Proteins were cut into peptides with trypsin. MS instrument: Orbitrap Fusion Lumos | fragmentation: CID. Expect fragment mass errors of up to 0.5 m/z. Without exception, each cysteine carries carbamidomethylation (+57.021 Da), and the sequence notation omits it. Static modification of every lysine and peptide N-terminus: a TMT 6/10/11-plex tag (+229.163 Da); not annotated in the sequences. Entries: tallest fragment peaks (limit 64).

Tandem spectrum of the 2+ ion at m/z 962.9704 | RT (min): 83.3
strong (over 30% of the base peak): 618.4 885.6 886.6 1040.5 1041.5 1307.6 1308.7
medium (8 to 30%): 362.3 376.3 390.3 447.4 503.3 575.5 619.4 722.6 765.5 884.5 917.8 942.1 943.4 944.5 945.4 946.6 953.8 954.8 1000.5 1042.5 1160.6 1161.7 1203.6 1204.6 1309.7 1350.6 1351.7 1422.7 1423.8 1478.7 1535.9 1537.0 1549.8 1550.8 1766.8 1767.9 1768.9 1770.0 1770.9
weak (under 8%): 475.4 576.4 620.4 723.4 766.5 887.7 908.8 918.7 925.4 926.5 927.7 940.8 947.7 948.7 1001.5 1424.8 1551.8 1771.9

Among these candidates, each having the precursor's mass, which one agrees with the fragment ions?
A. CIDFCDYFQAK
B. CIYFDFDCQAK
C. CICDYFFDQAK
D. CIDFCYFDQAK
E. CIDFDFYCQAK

A
Matches among the b and y ions: 20 for A, 10 for B, 10 for C, 16 for D and 14 for E.

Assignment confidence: 99%
Ions assigned: 376.3 (y1) | 447.4 (y2) | 575.5 (y3) | 722.6 (y4) | 885.6 (y5) | 1000.5 (y6) | 1160.6 (y7) | 1307.6 (y8) | 1422.7 (y9) | 1535.9 (y10) | 390.3 (b1) | 503.3 (b2) | 618.4 (b3) | 765.5 (b4) | 925.4 (b5) | 1040.5 (b6) | 1203.6 (b7) | 1350.6 (b8) | 1478.7 (b9) | 1549.8 (b10) | 362.3 (a1) | 475.4 (a2) | 576.4 (y3 isotope) | 619.4 (b3 isotope) | 723.4 (y4 isotope) | 766.5 (b4 isotope) | 886.6 (y5 isotope) | 1001.5 (y6 isotope) | 1041.5 (b6 isotope) | 1161.7 (y7 isotope) | 1204.6 (b7 isotope) | 1308.7 (y8 isotope) | 1351.7 (b8 isotope) | 1423.8 (y9 isotope) | 1537.0 (y10 isotope) | 1550.8 (b10 isotope)